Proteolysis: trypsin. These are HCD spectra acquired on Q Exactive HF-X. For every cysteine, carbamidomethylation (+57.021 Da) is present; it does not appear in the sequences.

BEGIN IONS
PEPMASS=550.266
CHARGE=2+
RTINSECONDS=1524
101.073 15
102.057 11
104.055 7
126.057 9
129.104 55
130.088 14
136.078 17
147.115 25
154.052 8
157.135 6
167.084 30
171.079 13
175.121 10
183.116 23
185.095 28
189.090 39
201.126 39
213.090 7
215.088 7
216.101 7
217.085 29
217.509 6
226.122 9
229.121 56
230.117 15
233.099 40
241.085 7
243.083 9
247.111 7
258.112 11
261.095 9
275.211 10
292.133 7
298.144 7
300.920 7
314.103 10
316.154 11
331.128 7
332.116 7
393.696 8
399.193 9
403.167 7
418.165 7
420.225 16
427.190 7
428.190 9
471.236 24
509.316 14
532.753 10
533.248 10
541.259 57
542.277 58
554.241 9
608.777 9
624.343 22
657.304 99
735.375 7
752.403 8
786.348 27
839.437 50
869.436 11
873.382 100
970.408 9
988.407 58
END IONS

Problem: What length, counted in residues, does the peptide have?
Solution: The peptide is 9 residues long.

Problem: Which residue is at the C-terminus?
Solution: It is lysine (K).

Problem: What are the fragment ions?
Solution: y1 at 147.115, y2 at 275.211, y4 at 509.316, y5 at 624.343, y6 at 752.403, y7 at 839.437, y7++ at 420.225, b2 at 261.095, y1-H2O at 129.104, y1-NH3 at 130.088, y6-NH3 at 735.375, b2-H2O at 243.083, a1 at 102.057, a2 at 233.099, parent-H2O++ at 541.259, internal SQD at 331.128, internal SQDS at 418.165, Imm-Q at 101.073, Imm-M at 104.055

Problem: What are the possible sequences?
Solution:
* EMSQDSFKK, 99%

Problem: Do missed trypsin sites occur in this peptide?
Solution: Missed sites: 1, after K8.

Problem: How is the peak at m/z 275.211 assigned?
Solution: m/z 275.211 corresponds to y2, i.e. the last 2 residues (KK), charge 1+.

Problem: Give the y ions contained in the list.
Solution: y1, y2, y4, y5, y6 and y7.